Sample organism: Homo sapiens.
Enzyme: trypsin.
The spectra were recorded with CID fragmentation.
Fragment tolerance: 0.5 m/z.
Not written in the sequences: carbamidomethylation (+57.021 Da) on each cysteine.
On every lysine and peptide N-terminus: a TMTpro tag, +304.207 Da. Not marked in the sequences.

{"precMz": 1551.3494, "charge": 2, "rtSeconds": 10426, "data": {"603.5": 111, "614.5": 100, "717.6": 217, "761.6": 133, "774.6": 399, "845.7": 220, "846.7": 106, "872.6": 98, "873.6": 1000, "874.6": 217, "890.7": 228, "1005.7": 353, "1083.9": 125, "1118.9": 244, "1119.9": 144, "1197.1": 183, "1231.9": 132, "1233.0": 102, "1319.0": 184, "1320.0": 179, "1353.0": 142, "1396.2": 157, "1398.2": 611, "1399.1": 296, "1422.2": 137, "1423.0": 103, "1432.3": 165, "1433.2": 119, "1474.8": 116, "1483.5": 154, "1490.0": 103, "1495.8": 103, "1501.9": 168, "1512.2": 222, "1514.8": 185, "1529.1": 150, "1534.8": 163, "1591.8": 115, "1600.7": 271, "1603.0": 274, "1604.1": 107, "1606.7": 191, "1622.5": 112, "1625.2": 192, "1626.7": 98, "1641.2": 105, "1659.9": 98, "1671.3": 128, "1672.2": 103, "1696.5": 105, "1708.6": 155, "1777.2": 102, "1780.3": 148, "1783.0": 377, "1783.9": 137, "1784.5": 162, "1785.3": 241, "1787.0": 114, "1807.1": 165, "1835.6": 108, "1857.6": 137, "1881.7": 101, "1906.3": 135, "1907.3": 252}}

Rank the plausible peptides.
QGLNGVPILSEEELSLLDEFYK
Certainty: confident, 99%

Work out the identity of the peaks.
603.5 is b3 | 614.5 is y2 | 717.6 is b4 | 761.6 is y3 | 774.6 is b5 | 845.7 is a6 or y11^2 | 873.6 is b6 | 874.6 is b6 isotope | 890.7 is y4 | 1005.7 is y5 | 1083.9 is b8 | 1118.9 is y6 | 1119.9 is y6 isotope | 1231.9 is y7 | 1233.0 is y7 isotope | 1319.0 is y8 | 1320.0 is y8 isotope | 1906.3 is y13

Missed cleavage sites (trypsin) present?
The peptide contains none.

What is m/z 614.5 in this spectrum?
The peak at m/z 614.5 belongs to y2, i.e. the last 2 residues (YK), charge 1+.